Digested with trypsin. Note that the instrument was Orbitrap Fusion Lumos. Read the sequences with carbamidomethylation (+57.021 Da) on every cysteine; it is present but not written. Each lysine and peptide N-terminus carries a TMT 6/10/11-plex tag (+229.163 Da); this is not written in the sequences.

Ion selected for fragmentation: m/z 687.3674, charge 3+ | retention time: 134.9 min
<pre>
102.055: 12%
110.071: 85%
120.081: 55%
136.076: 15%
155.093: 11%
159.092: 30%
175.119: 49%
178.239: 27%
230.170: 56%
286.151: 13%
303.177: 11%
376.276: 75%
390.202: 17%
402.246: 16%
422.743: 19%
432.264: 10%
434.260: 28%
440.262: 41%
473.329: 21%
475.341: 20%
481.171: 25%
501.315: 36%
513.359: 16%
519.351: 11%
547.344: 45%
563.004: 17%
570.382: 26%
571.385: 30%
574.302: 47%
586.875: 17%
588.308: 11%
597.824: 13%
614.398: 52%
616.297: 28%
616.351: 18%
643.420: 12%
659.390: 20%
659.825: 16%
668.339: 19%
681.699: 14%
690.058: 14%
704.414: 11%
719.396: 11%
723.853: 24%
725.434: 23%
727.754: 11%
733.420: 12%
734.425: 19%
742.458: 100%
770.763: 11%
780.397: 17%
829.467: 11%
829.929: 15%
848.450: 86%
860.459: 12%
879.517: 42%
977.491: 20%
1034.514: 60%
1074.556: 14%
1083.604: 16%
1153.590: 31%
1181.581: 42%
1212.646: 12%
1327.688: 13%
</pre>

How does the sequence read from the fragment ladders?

The precursor's neutral mass is 2059.080 Da, given m/z 687.3674 and charge 3+.

From a start of water plus a proton (19.018), the y ions read from the C-terminal end:
y1 175.119: +156.101 = R
y2 303.177: +128.058 = Q
y3 402.246: +99.069 = V
y4 501.315: +99.069 = V
y5 614.398: +113.083 = L/I
y6 742.458: +128.060 = Q
y7 879.517: +137.059 = H
y9 1083.604: +204.087 = a gap that could be F + G
y10 1212.646: +129.042 = E
Step from the final y ion to the whole peptide (MH+): 847.44 = a gap (residues unknown)

b series (read from the N-terminus; start 1.007, a proton):
b2 434.260: +433.253 = a gap that could be F + G, after taking off the terminal +229.16
b3 547.344: +113.084 = L/I
b4 733.420: +186.076 = W
b5 848.450: +115.030 = D
b6 977.491: +129.041 = E
b7 1034.514: +57.023 = G
b8 1181.581: +147.067 = F

From these steps alone: <433.253>LWDEGFHQLVVQR. Read L as L or I.

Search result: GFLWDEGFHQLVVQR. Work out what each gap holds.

[TMT6plex]-GF weighs 433.253, for the gap of 433.253.
Total: 2059.084 Da calculated, 2059.080 Da from the precursor.

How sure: confident, 99%
Fragment ions: 175.12 y1, 303.18 y2, 402.25 y3, 501.32 y4, 614.40 y5, 742.46 y6, 879.52 y7, 440.26 y7(2+), 1083.60 y9, 1212.65 y10, 434.26 b2, 547.34 b3, 733.42 b4, 848.45 b5, 977.49 b6, 1034.51 b7, 1181.58 b8, 659.83 b9(2+), 723.85 b10(2+), 780.40 b11(2+), 829.93 b12(2+), 286.15 y2-NH3, 725.43 y6-NH3, 597.82 y10-H2O(2+), 519.35 a3, 1153.59 a8, 681.70 prec-NH3(3+), 102.06 imm. E, 110.07 imm. H, 120.08 imm. F, 159.09 imm. W, 230.17 tag ion